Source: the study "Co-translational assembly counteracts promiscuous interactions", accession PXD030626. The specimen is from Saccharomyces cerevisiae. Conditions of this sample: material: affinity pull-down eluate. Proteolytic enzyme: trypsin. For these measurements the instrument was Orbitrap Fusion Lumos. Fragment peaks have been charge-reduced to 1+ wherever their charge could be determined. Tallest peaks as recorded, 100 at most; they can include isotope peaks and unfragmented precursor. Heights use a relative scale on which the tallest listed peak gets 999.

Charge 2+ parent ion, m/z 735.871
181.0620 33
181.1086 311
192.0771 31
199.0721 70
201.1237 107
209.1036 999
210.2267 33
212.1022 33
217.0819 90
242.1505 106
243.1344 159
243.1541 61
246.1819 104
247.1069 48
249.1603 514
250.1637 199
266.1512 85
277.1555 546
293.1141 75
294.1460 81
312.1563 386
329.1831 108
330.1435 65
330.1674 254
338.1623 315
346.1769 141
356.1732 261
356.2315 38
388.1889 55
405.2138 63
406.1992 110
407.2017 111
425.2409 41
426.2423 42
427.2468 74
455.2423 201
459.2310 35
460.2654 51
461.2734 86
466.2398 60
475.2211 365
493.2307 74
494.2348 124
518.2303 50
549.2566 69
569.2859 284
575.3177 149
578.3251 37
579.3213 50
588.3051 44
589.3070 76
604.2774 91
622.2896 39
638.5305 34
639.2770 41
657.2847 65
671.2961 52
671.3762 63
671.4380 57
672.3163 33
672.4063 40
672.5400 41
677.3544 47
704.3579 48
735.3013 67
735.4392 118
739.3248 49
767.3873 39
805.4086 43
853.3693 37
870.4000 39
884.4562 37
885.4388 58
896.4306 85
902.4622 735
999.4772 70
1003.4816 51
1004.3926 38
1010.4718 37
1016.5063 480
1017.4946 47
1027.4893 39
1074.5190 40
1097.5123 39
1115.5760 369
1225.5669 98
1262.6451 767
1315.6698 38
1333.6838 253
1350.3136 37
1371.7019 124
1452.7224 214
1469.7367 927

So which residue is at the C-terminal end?
Lysine [K].

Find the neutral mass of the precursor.
With 1.00728 as the proton mass, (m/z − 1.00728) × 2 = 1469.727 Da.

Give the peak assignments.
* 246.1819 = y(2)
* 461.2734 = y(4)
* 575.3177 = y(5)
* 704.3579 = y(6)
* 805.4086 = y(7)
* 902.4622 = y(8)
* 1016.5063 = y(9)
* 1115.5760 = y(10)
* 1262.6451 = y(11)
* 1333.6838 = y(12)
* 209.1036 = b(2)
* 356.1732 = b(3)
* 455.2423 = b(4)
* 569.2859 = b(5)
* 767.3873 = b(7)
* 896.4306 = b(8)
* 1010.4718 = b(9)
* 1097.5123 = b(10)
* 549.2566 = b(10)++
* 1225.5669 = b(11)
* 356.2315 = y(3)-H2O
* 884.4562 = y(8)-H2O
* 885.4388 = y(8)-NH3
* 999.4772 = y(9)-NH3
* 1315.6698 = y(12)-H2O
* 338.1623 = b(3)-H2O
* 604.2774 = b(11)-H2O++
* 181.1086 = a(2)
* 427.2468 = a(4)
* 212.1022 = internal NP
* 330.1435 = internal NSQ
* 657.2847 = internal PTENSQ

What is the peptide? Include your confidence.
HAFVNPTENSQVK (confidence 99%)

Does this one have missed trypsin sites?
None were missed.

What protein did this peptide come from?
Protein SPA2 (SPA2, P23201), residues 1206 to 1218.